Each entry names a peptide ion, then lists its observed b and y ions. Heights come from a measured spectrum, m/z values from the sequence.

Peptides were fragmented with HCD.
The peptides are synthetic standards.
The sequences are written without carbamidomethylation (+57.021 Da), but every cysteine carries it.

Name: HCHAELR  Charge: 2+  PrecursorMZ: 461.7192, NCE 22
175.119 | 35 (y1+)
288.203 | 62 (y2+)
298.097 | 76 (b2+)
393.190 | 93 (y6++)
488.283 | 11 (y4+)
625.342 | 100 (y5+)
635.235 | 56 (b5+)
785.372 | 67 (y6+)

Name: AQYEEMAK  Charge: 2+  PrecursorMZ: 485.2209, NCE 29
147.113 | 6 (y1+)
200.103 | 43 (b2+)
218.150 | 10 (y2+)
349.190 | 12 (y3+)
363.166 | 1 (b3+)
449.702 | 2 (y7++)
478.233 | 12 (y4+)
607.276 | 15 (y5+)
770.339 | 100 (y6+)

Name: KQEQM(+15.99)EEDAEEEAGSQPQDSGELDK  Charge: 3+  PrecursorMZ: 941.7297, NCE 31
147.113 | 6 (y1+)
262.140 | 9 (y2+)
375.224 | 6 (y3+)
386.203 | 3 (b3+)
494.733 | 24 (y9++)
517.708 | 6 (b8++)
553.227 | 6 (b9++)
561.288 | 7 (y5+)
617.748 | 9 (b10++)
648.320 | 14 (y6+)
682.270 | 7 (b11++)
746.791 | 12 (b12++)
763.347 | 12 (y7+)
782.309 | 4 (b13++)
790.340 | 5 (b6+)
854.336 | 3 (b15++)
891.405 | 3 (y8+)
919.383 | 8 (b7+)
988.458 | 100 (y9+)
1034.410 | 6 (b8+)
1105.447 | 13 (b9+)
1116.517 | 6 (y10+)
1203.549 | 5 (y11+)
1234.489 | 16 (b10+)
1260.570 | 17 (y12+)
1331.607 | 7 (y13+)
1363.532 | 5 (b11+)
1492.574 | 5 (b12+)

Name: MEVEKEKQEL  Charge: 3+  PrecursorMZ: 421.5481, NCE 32
132.102 | 100 (y1+)
261.090 | 79 (b2+)
261.145 | 6 (y2+)
360.159 | 6 (b3+)
387.721 | 18 (y6++)
389.203 | 15 (y3+)
452.243 | 18 (y7++)
501.777 | 30 (y8++)
517.298 | 31 (y4+)
566.298 | 25 (y9++)
646.341 | 33 (y5+)
774.436 | 58 (y6+)
903.478 | 46 (y7+)

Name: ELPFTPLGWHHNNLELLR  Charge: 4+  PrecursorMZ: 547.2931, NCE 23
175.119 | 1 (y1+)
201.147 | 1 (y3++)
243.134 | 15 (b2+)
288.203 | 1 (y2+)
401.287 | 7 (y3+)
463.578 | 2 (y11+++)
477.239 | 2 (b12+++)
487.255 | 87 (b4+)
504.783 | 4 (y8++)
515.253 | 14 (b13+++)
530.330 | 9 (y4+)
533.623 | 13 (y13+++)
567.306 | 8 (y14+++)
573.312 | 2 (y9++)
616.329 | 5 (y15+++)
648.680 | 100 (y16+++)
694.863 | 6 (y11++)
772.376 | 2 (b13++)
799.931 | 20 (y13++)
850.455 | 9 (y14++)
923.989 | 2 (y15++)

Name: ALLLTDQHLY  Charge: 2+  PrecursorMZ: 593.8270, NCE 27
182.081 | 4 (y1+)
185.128 | 94 (b2+)
295.165 | 4 (y2+)
298.213 | 95 (b3+)
388.682 | 2 (y6++)
411.297 | 11 (b4+)
432.224 | 15 (y3+)
445.224 | 7 (y7++)
446.748 | 1 (b8++)
501.766 | 21 (y8++)
503.290 | 1 (b9++)
512.344 | 4 (b5+)
558.308 | 3 (y9++)
560.283 | 12 (y4+)
627.371 | 1 (b6+)
675.310 | 21 (y5+)
755.430 | 1 (b7+)
776.357 | 100 (y6+)
889.441 | 76 (y7+)
892.489 | 2 (b8+)
1002.525 | 48 (y8+)
1005.573 | 1 (b9+)
1115.609 | 1 (y9+)

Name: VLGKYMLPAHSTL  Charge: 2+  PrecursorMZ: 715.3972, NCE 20
213.160 | 13 (b2+)
270.181 | 5 (b3+)
398.276 | 16 (b4+)
457.241 | 13 (y4+)
528.278 | 6 (y5+)
555.810 | 40 (b10++)
561.340 | 17 (b5+)
580.810 | 5 (y10++)
599.326 | 51 (b11++)
609.321 | 51 (y11++)
625.330 | 100 (y6+)
649.850 | 39 (b12++)
665.863 | 19 (y12++)
692.380 | 17 (b6+)
738.414 | 28 (y7+)
805.464 | 81 (b7+)
869.455 | 19 (y8+)
973.554 | 7 (b9+)
1032.518 | 41 (y9+)
1110.613 | 11 (b10+)
1217.635 | 13 (y11+)

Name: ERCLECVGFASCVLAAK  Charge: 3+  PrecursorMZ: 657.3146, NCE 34
147.113 | 45 (y1+)
218.150 | 21 (y2+)
286.151 | 7 (b2+)
289.187 | 37 (y3+)
344.658 | 6 (b5++)
402.271 | 41 (y4+)
424.673 | 17 (b6++)
446.182 | 6 (b3+)
501.340 | 14 (y5+)
502.718 | 13 (b8++)
559.266 | 18 (b4+)
661.370 | 29 (y6+)
688.308 | 75 (b5+)
706.339 | 7 (y13++)
748.402 | 100 (y7+)
819.439 | 85 (y8+)
848.339 | 70 (b6+)
947.407 | 22 (b7+)
966.508 | 24 (y9+)
1004.429 | 93 (b8+)
1023.529 | 69 (y10+)
1151.497 | 15 (b9+)

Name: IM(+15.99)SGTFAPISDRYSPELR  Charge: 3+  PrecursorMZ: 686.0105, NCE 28
175.119 | 3 (y1+)
261.127 | 15 (b2+)
288.203 | 10 (y2+)
348.159 | 2 (b3+)
405.180 | 1 (b4+)
460.751 | 4 (y7++)
506.228 | 1 (b5+)
514.298 | 1 (y4+)
561.781 | 1 (y9++)
601.330 | 1 (y5+)
618.323 | 1 (y10++)
653.296 | 1 (b6+)
666.849 | 16 (y11++)
702.367 | 11 (y12++)
724.333 | 1 (b7+)
764.394 | 1 (y6+)
775.902 | 16 (y13++)
826.426 | 9 (y14++)
854.936 | 21 (y15++)
884.914 | 1 (b16++)
898.452 | 100 (y16++)
920.495 | 1 (y7+)
934.470 | 1 (b9+)
971.970 | 9 (y17++)

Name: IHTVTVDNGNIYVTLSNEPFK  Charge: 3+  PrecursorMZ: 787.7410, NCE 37
147.113 | 84 (y1+)
251.150 | 52 (b2+)
294.181 | 45 (y2+)
352.198 | 14 (b3+)
391.234 | 100 (y3+)
520.277 | 20 (y4+)
651.382 | 20 (b6+)
834.436 | 35 (y7+)
935.483 | 66 (y8+)
937.474 | 33 (b9+)
1034.521 | 45 (b19++)
1034.552 | 45 (y9+)
1051.517 | 53 (b10+)
1164.601 | 24 (b11+)
1197.615 | 29 (y10+)

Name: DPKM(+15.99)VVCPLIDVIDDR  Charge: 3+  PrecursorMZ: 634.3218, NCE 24
175.119 | 6 (y1+)
290.146 | 11 (y2+)
343.681 | 4 (b6++)
405.173 | 9 (y3+)
423.222 | 4 (y7++)
423.696 | 22 (b7++)
472.222 | 20 (b8++)
518.257 | 32 (y4+)
528.290 | 38 (y9++)
528.764 | 42 (b9++)
585.307 | 19 (b10++)
587.286 | 9 (b5+)
608.306 | 18 (y10++)
617.325 | 31 (y5+)
642.820 | 13 (b11++)
657.840 | 3 (y11++)
686.354 | 26 (b6+)
692.354 | 6 (b12++)
732.352 | 100 (y6+)
748.896 | 2 (b13++)
806.410 | 2 (b14++)
845.436 | 54 (y7+)
958.520 | 6 (y8+)
1055.573 | 26 (y9+)
1215.604 | 2 (y10+)
1284.633 | 2 (b11+)

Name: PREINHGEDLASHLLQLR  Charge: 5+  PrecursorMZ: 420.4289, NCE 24
175.119 | 3 (y1+)
192.106 | 1 (b3++)
248.648 | 1 (b4++)
249.801 | 1 (b6+++)
254.161 | 1 (b2+)
265.176 | 1 (y4++)
268.809 | 1 (b7+++)
288.203 | 7 (y2+)
311.823 | 4 (b8+++)
313.191 | 2 (y8+++)
321.719 | 1 (y5++)
350.165 | 11 (b9+++)
350.885 | 1 (y9+++)
374.198 | 3 (b6++)
383.204 | 1 (b3+)
387.860 | 1 (b10+++)
390.248 | 12 (y6++)
402.709 | 5 (b7++)
416.262 | 9 (y3+)
433.764 | 23 (y7++)
467.230 | 9 (b8++)
469.283 | 49 (y8++)
486.236 | 6 (b13+++)
496.288 | 1 (b4+)
496.935 | 1 (y13+++)
523.930 | 5 (b14+++)
524.744 | 100 (b9++)
525.825 | 4 (y9++)
529.346 | 14 (y4+)
534.950 | 2 (y14+++)
561.625 | 4 (b15+++)
572.644 | 1 (y15+++)
581.286 | 14 (b10++)
583.338 | 5 (y10++)
604.311 | 1 (b16+++)
610.331 | 3 (b5+)
615.659 | 1 (y16+++)
616.805 | 2 (b11++)
642.430 | 12 (y5+)
647.859 | 1 (y11++)
660.321 | 3 (b12++)
676.370 | 1 (y12++)
728.850 | 1 (b13++)
747.390 | 1 (b6+)
779.489 | 1 (y6+)
866.521 | 1 (y7+)